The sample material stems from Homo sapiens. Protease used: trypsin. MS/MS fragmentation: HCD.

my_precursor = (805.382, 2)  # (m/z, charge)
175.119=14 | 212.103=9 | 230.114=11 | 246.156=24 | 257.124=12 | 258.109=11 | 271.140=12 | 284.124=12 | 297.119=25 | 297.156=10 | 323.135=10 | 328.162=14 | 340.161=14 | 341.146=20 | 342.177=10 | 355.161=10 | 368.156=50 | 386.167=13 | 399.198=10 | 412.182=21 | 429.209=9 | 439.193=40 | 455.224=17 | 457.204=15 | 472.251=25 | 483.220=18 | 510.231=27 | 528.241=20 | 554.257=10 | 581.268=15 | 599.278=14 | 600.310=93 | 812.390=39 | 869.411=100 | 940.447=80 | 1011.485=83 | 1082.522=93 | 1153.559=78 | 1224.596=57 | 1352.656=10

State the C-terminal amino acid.
R = arginine.

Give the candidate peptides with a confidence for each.
EGAGAAAAAAGPDGAPEAR, confident

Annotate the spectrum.
175.119,y1
230.114,a3
246.156,y2
257.124,internal GAGA
258.109,b3
271.140,internal AGAA
297.119,b4-18
297.156,internal AAGP
341.146,internal AGPD
355.161,internal GAPE
368.156,b5-18
386.167,b5
429.209,a6
439.193,b6-18
455.224,y4-17
457.204,b6
472.251,y4
510.231,b7-18
528.241,b7
581.268,b8-18
599.278,b8
600.310,y6
812.390,y8
869.411,y9
940.447,y10
1011.485,y11
1082.522,y12
1153.559,y13
1224.596,y14
1352.656,y16